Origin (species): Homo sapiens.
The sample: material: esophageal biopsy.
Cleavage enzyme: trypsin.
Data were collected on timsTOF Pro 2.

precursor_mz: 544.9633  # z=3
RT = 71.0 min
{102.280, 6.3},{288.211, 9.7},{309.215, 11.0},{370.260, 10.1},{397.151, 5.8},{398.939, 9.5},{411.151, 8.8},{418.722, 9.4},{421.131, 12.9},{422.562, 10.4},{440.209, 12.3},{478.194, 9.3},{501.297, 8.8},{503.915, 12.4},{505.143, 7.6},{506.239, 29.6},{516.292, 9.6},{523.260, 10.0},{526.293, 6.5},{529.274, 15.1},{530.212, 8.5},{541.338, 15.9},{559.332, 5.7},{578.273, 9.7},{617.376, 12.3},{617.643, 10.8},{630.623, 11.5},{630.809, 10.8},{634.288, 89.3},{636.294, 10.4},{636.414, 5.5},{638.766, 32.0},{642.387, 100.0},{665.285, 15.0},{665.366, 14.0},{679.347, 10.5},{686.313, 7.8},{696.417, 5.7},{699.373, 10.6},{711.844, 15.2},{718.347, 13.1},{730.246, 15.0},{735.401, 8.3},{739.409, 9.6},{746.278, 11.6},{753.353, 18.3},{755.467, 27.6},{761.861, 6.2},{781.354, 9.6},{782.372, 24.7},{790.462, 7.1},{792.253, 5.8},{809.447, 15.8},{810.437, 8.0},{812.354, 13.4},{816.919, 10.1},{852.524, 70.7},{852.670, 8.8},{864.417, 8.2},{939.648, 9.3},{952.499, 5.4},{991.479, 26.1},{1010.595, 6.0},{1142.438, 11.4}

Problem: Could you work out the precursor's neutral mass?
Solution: 1631.868 Da, from (m/z − 1.00728) × 3.

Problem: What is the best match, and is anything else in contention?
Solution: RFSDQFPLPLKER
Confidence in the match: almost certain

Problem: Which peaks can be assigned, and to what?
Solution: 506.239 (b4); 634.288 (b5); 642.387 (y5); 665.366 (b11^2); 755.467 (y6); 781.354 (b6); 852.524 (y7); 991.479 (b8)

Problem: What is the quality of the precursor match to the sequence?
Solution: The computed m/z is 544.9667; the error is therefore -6.3 ppm.